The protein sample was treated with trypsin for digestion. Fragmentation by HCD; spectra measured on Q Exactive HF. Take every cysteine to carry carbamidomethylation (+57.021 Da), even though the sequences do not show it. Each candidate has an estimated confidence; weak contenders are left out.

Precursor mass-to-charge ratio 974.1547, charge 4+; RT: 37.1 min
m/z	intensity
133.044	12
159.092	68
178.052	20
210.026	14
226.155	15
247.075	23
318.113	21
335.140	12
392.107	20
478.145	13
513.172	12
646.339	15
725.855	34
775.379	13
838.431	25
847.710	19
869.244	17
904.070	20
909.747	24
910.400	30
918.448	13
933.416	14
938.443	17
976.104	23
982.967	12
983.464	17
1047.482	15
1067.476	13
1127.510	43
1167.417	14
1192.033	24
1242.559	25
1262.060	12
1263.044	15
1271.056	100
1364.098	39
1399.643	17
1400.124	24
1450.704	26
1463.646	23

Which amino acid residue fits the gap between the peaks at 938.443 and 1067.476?
Gap: 129.033 | Match: glutamate (E) | Residue mass: 129.043

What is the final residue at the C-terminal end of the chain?
Arginine (R)

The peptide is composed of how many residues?
The peptide has 33 residues.

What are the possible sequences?
MDACCCAVGAAWGTECEECPKPGTKEYETLCPR (confidence 99%)

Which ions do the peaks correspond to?
y_5: 646.339
y_6: 775.379
y_7: 938.443
y_8: 1067.476
y_12: 1450.704
y_12 2+: 725.855
y_14 2+: 838.431
y_15 2+: 918.448
y_16 2+: 982.967
y_17 2+: 1047.482
y_18 2+: 1127.510
y_19 2+: 1192.033
y_20 2+: 1242.559
y_21 2+: 1271.056
y_21 3+: 847.710
y_22 2+: 1364.098
y_22 3+: 909.747
y_23 3+: 933.416
y_25 2+: 1463.646
y_25 3+: 976.104
b_2: 247.075
b_3: 318.113
b_4: 478.145
b_7: 869.244
b_11: 1167.417
y_21-H2O 2+: 1262.060
internal-PK: 226.155
internal-ACC: 392.107
immonium C(cam): 133.044
immonium W: 159.092
y_16 2+ isotope: 983.464

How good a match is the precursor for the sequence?
Calculated m/z 974.1511 implies an error of +3.7 ppm.

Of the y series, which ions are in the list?
y5, y6, y7, y8, y12, y14, y15, y16, y17, y18, y19, y20, y21, y22, y23 and y25.

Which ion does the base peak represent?
m/z 1271.056 is assigned as y_21 2+, that is, the last 21 residues (GTECEECPKPGTKEYETLCPR), charge 2+.